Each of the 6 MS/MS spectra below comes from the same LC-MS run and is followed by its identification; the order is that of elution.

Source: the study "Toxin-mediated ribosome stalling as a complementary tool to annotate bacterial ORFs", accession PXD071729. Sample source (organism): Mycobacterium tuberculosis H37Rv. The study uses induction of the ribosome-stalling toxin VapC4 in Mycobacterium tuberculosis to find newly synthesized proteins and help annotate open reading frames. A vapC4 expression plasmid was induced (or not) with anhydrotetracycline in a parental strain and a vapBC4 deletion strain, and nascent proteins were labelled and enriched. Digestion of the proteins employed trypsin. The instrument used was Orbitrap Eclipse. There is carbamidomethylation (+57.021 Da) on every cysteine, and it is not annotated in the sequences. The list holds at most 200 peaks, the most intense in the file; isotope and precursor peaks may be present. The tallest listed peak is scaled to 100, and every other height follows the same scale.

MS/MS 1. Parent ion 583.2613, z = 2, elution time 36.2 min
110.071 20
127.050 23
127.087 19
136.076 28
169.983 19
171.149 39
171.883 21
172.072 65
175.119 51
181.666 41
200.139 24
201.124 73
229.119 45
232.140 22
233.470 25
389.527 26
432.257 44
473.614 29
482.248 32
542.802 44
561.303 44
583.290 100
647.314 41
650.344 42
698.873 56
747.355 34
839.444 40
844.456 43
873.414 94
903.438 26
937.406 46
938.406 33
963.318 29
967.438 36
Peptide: VEDNM[Oxidation]ESIGR (99%)
Modified residues: oxidation on M5 | Share of listed intensity explained: 26% | Residues whose order the peaks leave open: V1-E2, D3-M5, S7-I8
Ions assigned: y1 +R 175.12, y2 +G 232.14, y4 +SI 432.26, y5 +E 561.30, y8 +DNM[Oxidation] 937.41, b2 +VE 229.12, a2 201.12, y8 13C 938.41

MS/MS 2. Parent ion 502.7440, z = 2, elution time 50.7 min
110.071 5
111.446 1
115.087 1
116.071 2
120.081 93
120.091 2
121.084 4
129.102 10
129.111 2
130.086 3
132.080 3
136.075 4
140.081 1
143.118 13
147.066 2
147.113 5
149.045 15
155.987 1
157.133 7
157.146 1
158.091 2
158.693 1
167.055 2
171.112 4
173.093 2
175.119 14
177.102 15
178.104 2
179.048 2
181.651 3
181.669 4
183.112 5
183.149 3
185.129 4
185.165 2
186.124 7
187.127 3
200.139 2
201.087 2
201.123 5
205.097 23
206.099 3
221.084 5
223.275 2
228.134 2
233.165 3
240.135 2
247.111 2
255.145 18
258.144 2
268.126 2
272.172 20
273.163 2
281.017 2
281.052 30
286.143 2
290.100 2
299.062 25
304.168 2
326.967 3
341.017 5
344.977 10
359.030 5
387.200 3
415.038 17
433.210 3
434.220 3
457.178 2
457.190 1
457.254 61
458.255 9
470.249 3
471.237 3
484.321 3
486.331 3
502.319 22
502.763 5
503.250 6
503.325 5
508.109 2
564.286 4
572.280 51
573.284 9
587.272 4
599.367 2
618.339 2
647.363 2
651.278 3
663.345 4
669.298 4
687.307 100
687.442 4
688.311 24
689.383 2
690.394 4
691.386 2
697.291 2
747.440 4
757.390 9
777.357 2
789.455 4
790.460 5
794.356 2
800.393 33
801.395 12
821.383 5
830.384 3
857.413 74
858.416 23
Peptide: FGLDDGQPR (99%)
Modified residues: none | Share of listed intensity explained: 63% | Residues whose order the peaks leave open: G6-Q7
Ions assigned: y1 +R 175.12, y2 +P 272.17, y4 +GQ 457.25, y5 +D 572.28, y6 +D 687.31, y7 +L 800.39, y8 +G 857.41, b2 +FG 205.10, b4 +LD 433.21, y1-NH3 158.09, y2-NH3 255.15, y6-H2O 669.30, a2 177.10, GL-CO internal 143.12, GL internal 171.11, GLD internal 286.14, imm(F) 120.08, imm(F) 13C 121.08, a2 13C 178.10, b2 13C 206.10, y4 13C 458.26, y5 13C 573.28, y6 13C 688.31, y7 13C 801.40, y8 13C 858.42

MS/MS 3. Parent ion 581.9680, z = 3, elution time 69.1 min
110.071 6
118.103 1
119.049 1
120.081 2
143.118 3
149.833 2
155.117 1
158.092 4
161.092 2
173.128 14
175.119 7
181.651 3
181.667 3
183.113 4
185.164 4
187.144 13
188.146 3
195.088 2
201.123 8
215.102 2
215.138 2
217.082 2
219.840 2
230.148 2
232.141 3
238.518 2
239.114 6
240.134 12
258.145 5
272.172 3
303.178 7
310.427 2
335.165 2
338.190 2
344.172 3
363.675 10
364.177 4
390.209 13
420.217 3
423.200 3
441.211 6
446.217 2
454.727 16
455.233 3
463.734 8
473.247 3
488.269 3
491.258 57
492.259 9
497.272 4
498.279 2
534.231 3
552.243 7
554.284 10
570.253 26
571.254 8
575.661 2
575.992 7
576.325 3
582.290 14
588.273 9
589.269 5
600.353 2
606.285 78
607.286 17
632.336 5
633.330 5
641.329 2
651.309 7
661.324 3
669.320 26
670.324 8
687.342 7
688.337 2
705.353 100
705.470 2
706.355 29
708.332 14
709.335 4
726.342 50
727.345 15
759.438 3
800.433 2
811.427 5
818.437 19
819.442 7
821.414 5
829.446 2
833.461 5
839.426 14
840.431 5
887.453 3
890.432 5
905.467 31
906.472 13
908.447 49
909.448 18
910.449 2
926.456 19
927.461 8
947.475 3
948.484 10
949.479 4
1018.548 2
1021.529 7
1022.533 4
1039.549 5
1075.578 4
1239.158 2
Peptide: HTTTEVGLSIVDTSAGR (99%)
Modified residues: none | Share of listed intensity explained: 83% | Residues whose order the peaks leave open: H1-T2
Ions assigned: y1 +R 175.12, y2 +G 232.14, y3 +A 303.18, y4 +S 390.21, y5 +T 491.26, y6 +D 606.29, y7 +V 705.35, y8 +I 818.44, y9 +S 905.47, y10 +L 1018.55, y11 +G 1075.58, b2 +HT 239.11, b4 +TT 441.21, b5 +E 570.25, b6 +V 669.32, b6²⁺ 335.17, b7 +G 726.34, b7²⁺ 363.68, b8 +L 839.43, b8²⁺ 420.22, b9 +S 926.46, b9²⁺ 463.73, b10 +I 1039.55, y1-NH3 158.09, y5-H2O 473.25, y6-H2O 588.27, y7-H2O 687.34, y7-H2O²⁺ 344.17, y8-H2O 800.43, y9-H2O 887.45, b4-H2O 423.20, b5-H2O 552.24, b6-H2O 651.31, b7-H2O 708.33, b8-H2O 821.41, b9-H2O 908.45, b9-H2O²⁺ 454.73, b10-H2O 1021.53, a6 641.33, a8 811.43, LS-CO internal 173.13, LS-H2O internal 183.11, LS internal 201.12, VD internal 215.10, DT internal 217.08, GLS-H2O internal 240.13, GLS internal 258.15, imm(H) 110.07, b7²⁺ 13C 364.18, y5 13C 492.26, b5 13C 571.25, y6 13C 607.29, b6 13C 670.32, y7 13C 706.36, b7-H2O 13C 709.34, b7 13C 727.35, y8 13C 819.44, b8 13C 840.43, y9 13C 906.47, b9-H2O 13C 909.45, b9-H2O 13C2 910.45, b9 13C 927.46, b10-H2O 13C 1022.53

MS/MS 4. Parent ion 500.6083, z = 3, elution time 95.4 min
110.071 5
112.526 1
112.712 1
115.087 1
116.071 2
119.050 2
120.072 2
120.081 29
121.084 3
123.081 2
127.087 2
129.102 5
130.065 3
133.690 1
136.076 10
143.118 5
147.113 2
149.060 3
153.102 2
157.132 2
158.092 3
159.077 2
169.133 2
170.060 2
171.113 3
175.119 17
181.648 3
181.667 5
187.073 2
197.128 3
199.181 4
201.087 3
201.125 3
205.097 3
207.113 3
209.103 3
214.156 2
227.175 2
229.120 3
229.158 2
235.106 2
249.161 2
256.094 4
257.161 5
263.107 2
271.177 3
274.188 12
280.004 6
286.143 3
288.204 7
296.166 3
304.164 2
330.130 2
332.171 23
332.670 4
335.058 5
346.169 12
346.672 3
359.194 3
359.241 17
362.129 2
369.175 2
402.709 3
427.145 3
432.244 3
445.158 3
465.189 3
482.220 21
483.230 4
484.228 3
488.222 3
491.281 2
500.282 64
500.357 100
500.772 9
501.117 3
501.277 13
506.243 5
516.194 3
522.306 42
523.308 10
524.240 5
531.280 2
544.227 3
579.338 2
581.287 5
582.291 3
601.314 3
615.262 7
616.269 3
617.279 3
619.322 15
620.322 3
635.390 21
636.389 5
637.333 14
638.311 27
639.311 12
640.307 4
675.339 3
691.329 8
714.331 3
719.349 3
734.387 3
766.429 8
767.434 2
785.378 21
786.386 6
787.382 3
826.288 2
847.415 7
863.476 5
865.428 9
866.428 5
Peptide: EGVHTLPMLYALR (99%)
Modified residues: none | Share of listed intensity explained: 29% | Residues whose order the peaks leave open: E1-G2, H4-T5
Ions assigned: y1 +R 175.12, y2 +L 288.20, y3 +A 359.24, y4 +Y 522.31, y5 +L 635.39, y6 +M 766.43, y7 +P 863.48, y7²⁺ 432.24, b2 +EG 187.07, b3 +V 286.14, b5 +HT 524.24, b6 +L 637.33, b7 +P 734.39, b8 +M 865.43, y1-NH3 158.09, y2-NH3 271.18, b5-H2O 506.24, b6-H2O 619.32, b8-H2O 847.42, a2 159.08, imm(H) 110.07, imm(Y) 136.08, y4 13C 523.31, b6-H2O 13C 620.32, y5 13C 636.39, y6 13C 767.43, b8 13C 866.43

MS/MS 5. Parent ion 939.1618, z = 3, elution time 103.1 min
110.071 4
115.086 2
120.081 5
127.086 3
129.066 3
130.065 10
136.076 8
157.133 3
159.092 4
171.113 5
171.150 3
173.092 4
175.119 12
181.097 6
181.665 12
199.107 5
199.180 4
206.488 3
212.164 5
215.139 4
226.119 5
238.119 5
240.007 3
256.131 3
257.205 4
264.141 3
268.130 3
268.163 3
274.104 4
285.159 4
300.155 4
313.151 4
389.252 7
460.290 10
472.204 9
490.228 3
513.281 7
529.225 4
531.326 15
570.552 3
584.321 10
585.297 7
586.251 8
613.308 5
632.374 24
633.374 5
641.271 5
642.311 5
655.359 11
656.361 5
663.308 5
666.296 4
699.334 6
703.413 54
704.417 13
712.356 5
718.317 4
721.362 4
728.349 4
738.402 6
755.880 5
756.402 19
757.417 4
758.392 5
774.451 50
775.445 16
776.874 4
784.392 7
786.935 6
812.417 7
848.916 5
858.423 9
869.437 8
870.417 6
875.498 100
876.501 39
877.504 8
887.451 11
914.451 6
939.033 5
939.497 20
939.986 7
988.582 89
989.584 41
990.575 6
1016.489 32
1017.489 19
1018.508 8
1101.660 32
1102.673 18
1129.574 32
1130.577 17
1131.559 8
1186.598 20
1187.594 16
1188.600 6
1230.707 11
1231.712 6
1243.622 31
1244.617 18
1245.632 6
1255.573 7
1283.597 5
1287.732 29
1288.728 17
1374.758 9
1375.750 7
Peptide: YVIHAATMELGGPTSGEIITAATAATLR (99%)
Modified residues: none | Share of listed intensity explained: 79% | Residues whose order the peaks leave open: Y1-H4, T26-L27
Ions assigned: y1 +R 175.12, y3 +TL 389.25, y4 +A 460.29, y5 +A 531.33, y6 +T 632.37, y7 +A 703.41, y8 +A 774.45, y9 +T 875.50, y10 +I 988.58, y11 +I 1101.66, y12 +E 1230.71, y13 +G 1287.73, y14 +S 1374.76, y15²⁺ +T 738.40, y16²⁺ +P 786.94, b4 513.28, b5 +A 584.32, b6 +A 655.36, b7 +T 756.40, b8 +M 887.45, b9 +E 1016.49, b10 +L 1129.57, b11 +G 1186.60, b12 +G 1243.62, b14²⁺ +PT 721.36, b18²⁺ 914.45, y8-NH3 757.42, b8-H2O 869.44, b12-H2O²⁺ 613.31, b14-H2O²⁺ 712.36, b15-H2O²⁺ 755.88, b16-H2O²⁺ 784.39, b17-H2O²⁺ 848.92, LG internal 171.11, AT internal 173.09, PT-H2O internal 181.10, PT internal 199.11, IT internal 215.14, GPT-H2O internal 238.12, GPT internal 256.13, SGE internal 274.10, ELG internal 300.16, GGPT internal 313.15, PTSGE internal 472.20, imm(H) 110.07, imm(Y) 136.08, y6 13C 633.37, b6 13C 656.36, y7 13C 704.42, y9 13C 876.50, y9 13C2 877.50, y10 13C 989.58, b9 13C 1017.49, y11 13C 1102.67, b10 13C 1130.58, b11 13C 1187.59, b11 13C2 1188.60, y12 13C 1231.71, b12 13C 1244.62, y13 13C 1288.73, y14 13C 1375.75

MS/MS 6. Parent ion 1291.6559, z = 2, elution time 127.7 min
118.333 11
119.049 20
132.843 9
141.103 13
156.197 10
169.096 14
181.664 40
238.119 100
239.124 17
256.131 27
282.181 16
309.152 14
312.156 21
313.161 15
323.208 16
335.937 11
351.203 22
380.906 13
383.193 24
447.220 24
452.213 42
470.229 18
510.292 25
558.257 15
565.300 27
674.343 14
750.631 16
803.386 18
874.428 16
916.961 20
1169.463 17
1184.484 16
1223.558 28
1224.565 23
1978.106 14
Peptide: [Acetyl]-TAPASLPAPLAEVVSDFAEVQGQDK (90%)
Modified residues: acetylation on the N-terminus | Share of listed intensity explained: 61% | Residues whose order the peaks leave open: T1-P3, L6-V14, S15-F17, V20-Q21, G22-K25
Ions assigned: y4 447.22, y6 +VQ 674.34, y7 +E 803.39, y8 +A 874.43, y11 +SDF 1223.56, b3 +[Acetyl]-TAP 312.16, b4 +A 383.19, b5 +S 470.23, y5-NH3 558.26, b5-H2O 452.21, b6-H2O 565.30, PAS-H2O internal 238.12, PAS internal 256.13, LPA internal 282.18, PLAEV internal 510.29, PAS-H2O internal 13C 239.12, y11 13C 1224.57